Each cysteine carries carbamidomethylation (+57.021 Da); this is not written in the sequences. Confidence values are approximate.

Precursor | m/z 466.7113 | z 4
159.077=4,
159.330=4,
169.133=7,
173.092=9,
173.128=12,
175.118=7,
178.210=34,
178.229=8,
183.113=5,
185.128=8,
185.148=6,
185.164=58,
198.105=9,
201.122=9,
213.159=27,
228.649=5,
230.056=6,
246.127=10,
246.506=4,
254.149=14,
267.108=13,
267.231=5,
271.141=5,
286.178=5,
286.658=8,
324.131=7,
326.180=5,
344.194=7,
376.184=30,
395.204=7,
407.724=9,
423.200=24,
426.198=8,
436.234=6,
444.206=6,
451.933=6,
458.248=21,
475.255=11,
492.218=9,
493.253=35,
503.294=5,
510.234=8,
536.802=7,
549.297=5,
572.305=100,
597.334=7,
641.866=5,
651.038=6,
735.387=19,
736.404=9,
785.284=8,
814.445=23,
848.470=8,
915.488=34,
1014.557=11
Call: HEGVSCDACLK(+114.04)GNFR
Certainty: confident, 99%
Other candidates: none
PTMs: a diglycine remnant of ubiquitin on K11 | Precursor error: +0.5 ppm | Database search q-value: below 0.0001 | Protein: E3 ubiquitin-protein ligase KCMF1 (KCMF1, Q9P0J7) | Position in protein: 4-18 | Organism: Homo sapiens | Neutral mass: 1862.816 Da
Assigned peaks:
175.118 y1
267.108 b2
324.131 b3
395.204 a4
423.200 b4
436.234 y3
492.218 b5-H2O
493.253 y4
510.234 b5
735.387 y5
785.284 b7
848.470 y6

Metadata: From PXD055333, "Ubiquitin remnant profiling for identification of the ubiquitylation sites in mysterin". The sample material stems from Homo sapiens. The digestion used trypsin. Instrument: Orbitrap Fusion Lumos, HCD.